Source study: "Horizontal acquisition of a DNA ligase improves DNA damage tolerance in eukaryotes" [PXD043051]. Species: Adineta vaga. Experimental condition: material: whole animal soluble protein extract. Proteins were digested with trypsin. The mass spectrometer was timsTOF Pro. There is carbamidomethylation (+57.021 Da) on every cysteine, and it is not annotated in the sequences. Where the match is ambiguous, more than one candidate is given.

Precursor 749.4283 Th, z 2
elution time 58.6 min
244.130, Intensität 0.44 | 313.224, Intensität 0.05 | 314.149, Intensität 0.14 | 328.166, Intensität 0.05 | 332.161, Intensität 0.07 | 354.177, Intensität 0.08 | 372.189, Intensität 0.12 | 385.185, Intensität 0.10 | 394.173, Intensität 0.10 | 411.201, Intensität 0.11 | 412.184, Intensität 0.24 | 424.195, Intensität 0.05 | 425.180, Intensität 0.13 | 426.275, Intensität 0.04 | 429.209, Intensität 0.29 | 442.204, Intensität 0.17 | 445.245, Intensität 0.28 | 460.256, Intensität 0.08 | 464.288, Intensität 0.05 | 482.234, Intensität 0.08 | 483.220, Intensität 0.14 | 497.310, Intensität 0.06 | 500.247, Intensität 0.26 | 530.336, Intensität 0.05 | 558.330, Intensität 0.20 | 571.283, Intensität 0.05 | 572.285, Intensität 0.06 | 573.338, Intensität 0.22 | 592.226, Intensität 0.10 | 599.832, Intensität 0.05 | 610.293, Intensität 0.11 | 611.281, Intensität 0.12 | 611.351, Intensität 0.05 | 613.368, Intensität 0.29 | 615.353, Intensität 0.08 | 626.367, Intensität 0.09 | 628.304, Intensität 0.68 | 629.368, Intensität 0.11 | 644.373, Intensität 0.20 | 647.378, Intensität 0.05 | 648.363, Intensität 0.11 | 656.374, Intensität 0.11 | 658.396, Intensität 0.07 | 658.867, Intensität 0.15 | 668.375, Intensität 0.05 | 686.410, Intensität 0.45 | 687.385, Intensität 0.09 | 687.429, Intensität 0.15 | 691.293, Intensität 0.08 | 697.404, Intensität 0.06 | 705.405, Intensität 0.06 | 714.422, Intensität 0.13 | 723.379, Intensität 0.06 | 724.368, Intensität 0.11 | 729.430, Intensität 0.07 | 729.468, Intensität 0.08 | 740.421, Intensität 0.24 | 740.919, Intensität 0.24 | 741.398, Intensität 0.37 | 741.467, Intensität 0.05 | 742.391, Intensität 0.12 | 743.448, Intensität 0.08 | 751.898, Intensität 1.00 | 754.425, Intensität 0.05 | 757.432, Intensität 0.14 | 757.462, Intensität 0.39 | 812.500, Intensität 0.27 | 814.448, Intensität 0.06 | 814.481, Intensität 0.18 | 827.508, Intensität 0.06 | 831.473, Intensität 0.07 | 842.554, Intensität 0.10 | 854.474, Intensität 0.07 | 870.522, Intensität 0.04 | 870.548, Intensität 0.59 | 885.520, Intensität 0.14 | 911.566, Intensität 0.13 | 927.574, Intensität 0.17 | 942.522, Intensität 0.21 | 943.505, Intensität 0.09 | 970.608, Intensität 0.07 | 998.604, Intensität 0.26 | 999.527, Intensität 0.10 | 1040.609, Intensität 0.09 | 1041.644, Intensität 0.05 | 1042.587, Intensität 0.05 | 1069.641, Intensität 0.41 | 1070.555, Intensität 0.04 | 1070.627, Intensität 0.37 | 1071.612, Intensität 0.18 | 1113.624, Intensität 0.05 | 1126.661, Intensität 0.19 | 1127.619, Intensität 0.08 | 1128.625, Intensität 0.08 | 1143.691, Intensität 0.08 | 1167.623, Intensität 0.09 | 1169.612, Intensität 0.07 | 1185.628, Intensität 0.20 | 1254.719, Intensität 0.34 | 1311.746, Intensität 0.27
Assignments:
- 244.130: y3
- 372.189: y4
- 429.209: y5
- 500.247: y6
- 571.283: y7
- 628.304: y8
- 741.398: y9
- 854.474: y10
- 1185.628: y13
- 313.224: b3
- 497.310: b5
- 644.373: b6
- 757.462: b7
- 870.548: b8
- 927.574: b9
- 464.288: b9^2
- 998.604: b10
- 1069.641: b11
- 1126.661: b12
- 1254.719: b13
- 1311.746: b14
- 656.374: b14^2
- 354.177: y4-18
- 412.184: y5-17
- 483.220: y6-17
- 611.281: y8-17
- 724.368: y9-17
- 1070.555: y12-18
- 1167.623: y13-18
- 648.363: y14-18^2
- 626.367: b6-18
- 647.378: b14-18^2
- 729.468: a7
- 842.554: a8
- 970.608: a10
- 1041.644: a11
- 740.421: prec-18^2
- 740.919: prec-17^2
- 314.149: internal AGQG
- 332.161: internal PSF
- 426.275: internal LKPS
- 445.245: internal PSFL
- 460.256: internal KPSF
- 558.330: internal PSFLI
- 615.353: internal PSFLIG
Proposed peptides:
1. ALKPSFLIGAAGQGPA - 99%
PTMs: none
Molecular formula: C69H112N18O19
Error: +4.6 ppm
Explained intensity: 54%
Observed mass: 1496.842 Da
Peptide ends: one end was not made by the enzyme